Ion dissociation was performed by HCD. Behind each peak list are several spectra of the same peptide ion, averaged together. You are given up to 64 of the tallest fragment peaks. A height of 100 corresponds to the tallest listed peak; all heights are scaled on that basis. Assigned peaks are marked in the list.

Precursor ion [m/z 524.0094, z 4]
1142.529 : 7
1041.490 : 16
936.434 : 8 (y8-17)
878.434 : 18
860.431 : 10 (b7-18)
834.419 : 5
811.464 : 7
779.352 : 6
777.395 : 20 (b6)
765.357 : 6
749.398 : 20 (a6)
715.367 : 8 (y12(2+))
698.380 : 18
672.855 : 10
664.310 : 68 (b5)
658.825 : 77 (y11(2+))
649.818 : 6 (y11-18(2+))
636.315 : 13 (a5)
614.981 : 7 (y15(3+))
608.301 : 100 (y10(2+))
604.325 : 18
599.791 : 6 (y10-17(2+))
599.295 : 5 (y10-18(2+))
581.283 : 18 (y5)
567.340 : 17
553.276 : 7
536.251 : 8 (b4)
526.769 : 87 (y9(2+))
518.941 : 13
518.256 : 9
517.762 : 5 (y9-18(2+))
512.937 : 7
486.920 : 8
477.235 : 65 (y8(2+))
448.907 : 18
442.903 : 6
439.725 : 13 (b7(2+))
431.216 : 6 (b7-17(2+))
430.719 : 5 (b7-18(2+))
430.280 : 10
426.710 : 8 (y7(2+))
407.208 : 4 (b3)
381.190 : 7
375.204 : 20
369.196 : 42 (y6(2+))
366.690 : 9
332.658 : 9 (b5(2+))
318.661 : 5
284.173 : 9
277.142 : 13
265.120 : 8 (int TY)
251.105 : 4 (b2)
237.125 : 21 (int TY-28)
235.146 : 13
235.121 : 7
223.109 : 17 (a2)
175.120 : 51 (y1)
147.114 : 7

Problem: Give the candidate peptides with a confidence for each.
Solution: SYREQITYVTDRPGHDR (prob. 0.99)

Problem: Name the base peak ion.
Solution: Assignment for m/z 608.301: y10(2+), i.e. the last 10 residues (YVTDRPGHDR), charge 2+.

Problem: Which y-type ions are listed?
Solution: y1, y5, y6, y7, y8, y9, y10, y11, y12 and y15.